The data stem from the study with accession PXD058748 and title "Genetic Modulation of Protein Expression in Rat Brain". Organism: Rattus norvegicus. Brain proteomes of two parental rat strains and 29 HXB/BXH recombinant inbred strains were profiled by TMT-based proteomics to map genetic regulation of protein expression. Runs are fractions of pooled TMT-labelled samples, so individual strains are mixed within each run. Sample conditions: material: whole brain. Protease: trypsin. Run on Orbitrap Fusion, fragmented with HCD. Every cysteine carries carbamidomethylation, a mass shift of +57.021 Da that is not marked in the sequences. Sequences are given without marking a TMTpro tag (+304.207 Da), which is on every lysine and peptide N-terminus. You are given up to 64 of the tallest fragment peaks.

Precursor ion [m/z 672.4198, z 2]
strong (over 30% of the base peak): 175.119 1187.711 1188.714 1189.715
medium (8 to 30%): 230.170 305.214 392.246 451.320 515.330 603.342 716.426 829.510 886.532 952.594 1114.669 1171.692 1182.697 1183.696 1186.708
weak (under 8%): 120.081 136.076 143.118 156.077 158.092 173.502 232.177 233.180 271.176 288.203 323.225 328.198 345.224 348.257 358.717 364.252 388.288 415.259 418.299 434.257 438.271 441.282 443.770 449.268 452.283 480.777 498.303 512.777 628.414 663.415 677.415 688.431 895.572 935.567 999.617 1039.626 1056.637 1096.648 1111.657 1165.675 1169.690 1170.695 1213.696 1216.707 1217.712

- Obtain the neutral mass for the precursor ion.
  (m/z − 1.00728) × 2 = 1342.825 Da.

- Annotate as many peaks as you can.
  175.119 [y1]; 288.203 [y2]; 345.224 [y3]; 515.330 [y5]; 628.414 [y6]; 895.572 [y9]; 952.594 [y10]; 392.246 [b1]; 449.268 [b2]; 603.342 [b4]; 716.426 [b5]; 829.510 [b6]; 886.532 [b7]; 999.617 [b8]; 1056.637 [b9]; 158.092 [y1-NH3]; 271.176 [y2-NH3]; 328.198 [y3-NH3]; 441.282 [y4-NH3]; 498.303 [y5-NH3]; 935.567 [y10-NH3]; 364.252 [a1]; 688.431 [a5]; 663.415 [prec-H2O++]; 438.271 [internal PGLIG]; 305.214 [whole tag]

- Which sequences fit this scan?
  SGPGLIGLGIR (secure)

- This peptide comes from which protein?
  SKI3 subunit of superkiller complex (Skic3, D3ZL50), residues 271 to 281; number of other genes with the same peptide: 1.

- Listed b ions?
  b1, b2, b4, b5, b6, b7, b8 and b9.